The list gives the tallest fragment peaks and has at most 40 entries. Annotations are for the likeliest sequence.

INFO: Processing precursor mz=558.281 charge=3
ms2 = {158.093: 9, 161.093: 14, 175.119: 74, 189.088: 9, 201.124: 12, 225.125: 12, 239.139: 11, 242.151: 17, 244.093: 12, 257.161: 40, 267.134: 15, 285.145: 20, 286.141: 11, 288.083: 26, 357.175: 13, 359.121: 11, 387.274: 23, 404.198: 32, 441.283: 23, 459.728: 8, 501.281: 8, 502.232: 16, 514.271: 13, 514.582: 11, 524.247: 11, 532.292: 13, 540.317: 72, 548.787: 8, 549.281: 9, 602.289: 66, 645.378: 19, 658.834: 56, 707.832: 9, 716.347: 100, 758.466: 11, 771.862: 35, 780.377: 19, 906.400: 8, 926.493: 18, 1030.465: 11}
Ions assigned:
175.119 y1
459.728 y7++
524.247 y8++
602.289 y10++
658.834 y11++
716.347 y12++
780.377 y13++
242.151 b2
357.175 b3
158.093 y1-NH3
1030.465 y8-NH3
707.832 y12-NH3++
771.862 y13-NH3++
225.125 b2-NH3
244.093 internal QD
286.141 internal DIG
Interpretation: LQDIGVENTEENRR
How sure: high, 99%
Modifications: none
Chemical formula: C67H113N23O27
Theoretical neutral mass: 1671.8176 Da
Intensity explained: 51%

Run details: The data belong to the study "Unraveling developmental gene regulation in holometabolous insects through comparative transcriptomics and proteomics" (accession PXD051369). The sample originates from Bombyx mori. Cryo-milled whole animals lysed in LDS/DTT, short NuPAGE gel run, in-gel trypsin digestion, C18 StageTips; 50 cm C18 nanoLC, Orbitrap Exploris 480, positive mode, top-20 DDA; MaxQuant LFQ. Recorded for this sample: material: whole animal; time: pupa, day 3 post-pupation; stage: pupa. Proteins were subjected to digestion with trypsin. How were the spectra acquired? On Orbitrap Exploris 480, using HCD.